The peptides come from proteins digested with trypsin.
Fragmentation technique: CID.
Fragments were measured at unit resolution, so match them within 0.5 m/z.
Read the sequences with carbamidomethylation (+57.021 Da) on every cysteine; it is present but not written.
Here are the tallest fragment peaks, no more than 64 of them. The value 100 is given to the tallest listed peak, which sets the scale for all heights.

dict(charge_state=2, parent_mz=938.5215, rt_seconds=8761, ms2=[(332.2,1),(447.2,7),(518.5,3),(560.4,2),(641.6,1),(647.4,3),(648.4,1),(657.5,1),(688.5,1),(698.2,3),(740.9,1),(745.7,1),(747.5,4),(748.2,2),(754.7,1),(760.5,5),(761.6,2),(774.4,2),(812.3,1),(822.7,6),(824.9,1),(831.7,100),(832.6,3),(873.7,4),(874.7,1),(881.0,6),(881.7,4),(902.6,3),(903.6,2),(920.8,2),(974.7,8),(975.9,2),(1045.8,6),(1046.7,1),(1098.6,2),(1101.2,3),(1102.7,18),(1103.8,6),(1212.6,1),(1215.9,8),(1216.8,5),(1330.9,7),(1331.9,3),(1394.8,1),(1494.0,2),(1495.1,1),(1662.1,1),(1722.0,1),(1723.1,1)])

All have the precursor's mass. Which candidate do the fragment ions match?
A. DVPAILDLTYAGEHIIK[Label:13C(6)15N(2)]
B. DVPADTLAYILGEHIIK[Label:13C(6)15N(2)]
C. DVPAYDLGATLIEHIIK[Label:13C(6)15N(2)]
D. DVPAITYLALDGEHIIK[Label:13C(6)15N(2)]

Option C.

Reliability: very strong, 99%
Annotation: 518.5 y4; 647.4 y5; 648.4 y5 M+1; 747.5 y13^2; 760.5 y6; 761.6 y6 M+1; 774.4 b7; 822.7 y15-H2O^2; 831.7 y15^2; 873.7 y7; 874.7 y7 M+1; 881.0 y16^2; 902.6 b9; 903.6 b9 M+1; 974.7 y8; 975.9 y8 M+1; 1045.8 y9; 1046.7 y9 M+1; 1102.7 y10; 1103.8 y10 M+1; 1215.9 y11; 1216.8 y11 M+1; 1330.9 y12; 1331.9 y12 M+1; 1494.0 y13; 1495.1 y13 M+1; 1722.0 b16; 1723.1 b16 M+1